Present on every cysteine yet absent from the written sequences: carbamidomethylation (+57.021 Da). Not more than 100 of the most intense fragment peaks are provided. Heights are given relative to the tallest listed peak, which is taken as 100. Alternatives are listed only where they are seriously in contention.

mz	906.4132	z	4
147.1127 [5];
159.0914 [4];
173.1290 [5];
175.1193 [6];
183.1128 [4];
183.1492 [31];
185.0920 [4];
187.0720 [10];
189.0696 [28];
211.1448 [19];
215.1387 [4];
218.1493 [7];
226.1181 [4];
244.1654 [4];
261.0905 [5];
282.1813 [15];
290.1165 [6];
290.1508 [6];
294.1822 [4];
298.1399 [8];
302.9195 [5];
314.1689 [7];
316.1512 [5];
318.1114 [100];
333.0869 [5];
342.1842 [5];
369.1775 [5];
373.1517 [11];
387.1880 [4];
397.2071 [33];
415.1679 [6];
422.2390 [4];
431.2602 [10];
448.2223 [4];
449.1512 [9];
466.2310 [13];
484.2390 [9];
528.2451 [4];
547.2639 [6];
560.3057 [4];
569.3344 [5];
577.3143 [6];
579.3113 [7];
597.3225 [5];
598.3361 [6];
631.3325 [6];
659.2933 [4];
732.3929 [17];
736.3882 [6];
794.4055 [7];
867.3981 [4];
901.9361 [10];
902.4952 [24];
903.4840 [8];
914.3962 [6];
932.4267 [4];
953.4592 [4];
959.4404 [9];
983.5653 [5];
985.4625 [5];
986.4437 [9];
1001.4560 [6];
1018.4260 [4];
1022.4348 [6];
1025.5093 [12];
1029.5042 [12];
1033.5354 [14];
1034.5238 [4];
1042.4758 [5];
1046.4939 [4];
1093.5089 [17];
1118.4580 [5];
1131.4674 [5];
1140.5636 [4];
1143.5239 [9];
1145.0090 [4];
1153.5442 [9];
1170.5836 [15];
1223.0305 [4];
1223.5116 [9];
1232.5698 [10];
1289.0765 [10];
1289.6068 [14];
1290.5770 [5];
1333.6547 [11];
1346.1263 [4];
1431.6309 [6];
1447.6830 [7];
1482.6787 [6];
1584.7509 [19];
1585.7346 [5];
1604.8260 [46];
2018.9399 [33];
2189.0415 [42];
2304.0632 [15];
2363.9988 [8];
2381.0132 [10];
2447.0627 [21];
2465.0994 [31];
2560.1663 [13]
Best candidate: MGEMPLADSILCDGLTDAFHNYHMGITAENVAK as its M+1 isotope (confidence 0.30)
Fragment assignments: y1 147.1127, int PL-CO 183.1492, int GE 187.0720, b2 189.0696, int PL 211.1448, int LT 215.1387, y2 218.1493, int EM 261.0905, int PLA 282.1813, a3 290.1165, int DSI-H2O 298.1399, int DSI 316.1512, b3 318.1114, int CDG 333.0869, int MPL 342.1842, int LADS 387.1880, int PLAD 397.2071, y4 431.2602, b4 449.1512, int PLADS 484.2390, y5 560.3057, int PLADSI 597.3225, y6 631.3325, b6 659.2933, y7 732.3929, y16^2+ 901.9361, y9 902.4952, y17^2+ 959.4404, y18-NH3^2+ 1001.4560, y10 1033.5354, y21-H2O^2+ 1143.5239, b21^2+ 1145.0090, y11-NH3 1153.5442, y11 1170.5836, y22^2+ 1232.5698, y23^2+ 1289.0765, y12 1333.6547, y13 1447.6830, y14 1584.7509, y18 2018.9399, y20 2189.0415, y21 2304.0632, y22-NH3 2447.0627, y23-NH3 2560.1663

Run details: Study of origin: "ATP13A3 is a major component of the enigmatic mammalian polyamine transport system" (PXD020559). Sample species: Cricetulus griseus. Protein cleavage by trypsin. Data acquired on Q Exactive HF. Fragments with a clear isotope pattern were recalculated as singly charged ions.